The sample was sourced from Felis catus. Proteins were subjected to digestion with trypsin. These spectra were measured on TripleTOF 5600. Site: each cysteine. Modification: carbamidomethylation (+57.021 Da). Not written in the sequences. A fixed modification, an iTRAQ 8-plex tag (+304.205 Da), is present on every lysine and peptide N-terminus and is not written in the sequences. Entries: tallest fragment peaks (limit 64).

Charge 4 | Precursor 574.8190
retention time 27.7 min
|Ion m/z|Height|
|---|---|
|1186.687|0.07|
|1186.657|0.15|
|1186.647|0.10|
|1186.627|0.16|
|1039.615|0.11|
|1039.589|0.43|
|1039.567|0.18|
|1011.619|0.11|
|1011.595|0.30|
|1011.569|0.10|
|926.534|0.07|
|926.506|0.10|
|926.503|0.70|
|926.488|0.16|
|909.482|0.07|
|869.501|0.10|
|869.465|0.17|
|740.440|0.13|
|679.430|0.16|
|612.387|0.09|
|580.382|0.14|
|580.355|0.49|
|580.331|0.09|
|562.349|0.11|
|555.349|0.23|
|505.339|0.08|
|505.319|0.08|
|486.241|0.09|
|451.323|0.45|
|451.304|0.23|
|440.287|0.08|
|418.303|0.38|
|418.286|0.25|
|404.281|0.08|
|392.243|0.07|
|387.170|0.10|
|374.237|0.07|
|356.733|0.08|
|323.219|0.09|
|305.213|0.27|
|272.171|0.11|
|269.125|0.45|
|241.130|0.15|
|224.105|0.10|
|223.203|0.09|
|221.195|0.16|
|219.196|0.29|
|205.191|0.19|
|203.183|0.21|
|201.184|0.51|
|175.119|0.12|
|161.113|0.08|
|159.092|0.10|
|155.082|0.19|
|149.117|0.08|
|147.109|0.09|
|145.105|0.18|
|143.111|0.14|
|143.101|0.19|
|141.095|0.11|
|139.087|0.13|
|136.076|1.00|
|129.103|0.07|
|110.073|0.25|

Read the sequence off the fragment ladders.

A neutral mass of 2295.247 Da follows from the precursor at m/z 574.8190 with charge 4+.

Reading from the C-terminal end, the y series starts at water plus a proton (19.018):
y1 451.323: +432.305 = K(+304.21)
y2 580.355: +129.032 = E
y3 679.430: +99.075 = V
What is left from the last y ion to MH+: 1616.82 = a gap that this step does not resolve

b series, reading in from the N-terminus, initial value a proton (1.007):
b1 418.303: +417.296 = L/I with the terminal +304.21
b2 555.349: +137.046 = H
b3 612.387: +57.038 = G
b4 740.440: +128.053 = Q
b5 869.465: +129.025 = E
b6 926.503: +57.038 = G
b7 1039.589: +113.086 = L/I
b8 1186.657: +147.068 = F

Joining the ladders at b 1186.657 and y 679.430: 431.17 = a gap that this step does not resolve

That gives LHGQEGLF[431.17 Da]VEK; these steps do not settle the rest. Mass does not tell L from I, so L stands for either.

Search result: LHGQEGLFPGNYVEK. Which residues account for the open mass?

431.17 = PGNY (calculated 431.180)
Peptide mass: 2295.247 Da (calculated).

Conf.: secure, 99%
Assigned peaks: 451.323 is y1, 580.355 is y2, 679.430 is y3, 418.303 is b1, 555.349 is b2, 612.387 is b3, 740.440 is b4, 869.465 is b5, 926.503 is b6, 1039.589 is b7, 1186.657 is b8, 562.349 is y2-H2O, 909.482 is b6-NH3, 1011.595 is a7, 155.082 is internal PG, 269.125 is internal PGN, 110.073 is imm H, 136.076 is imm Y, 305.213 is whole tag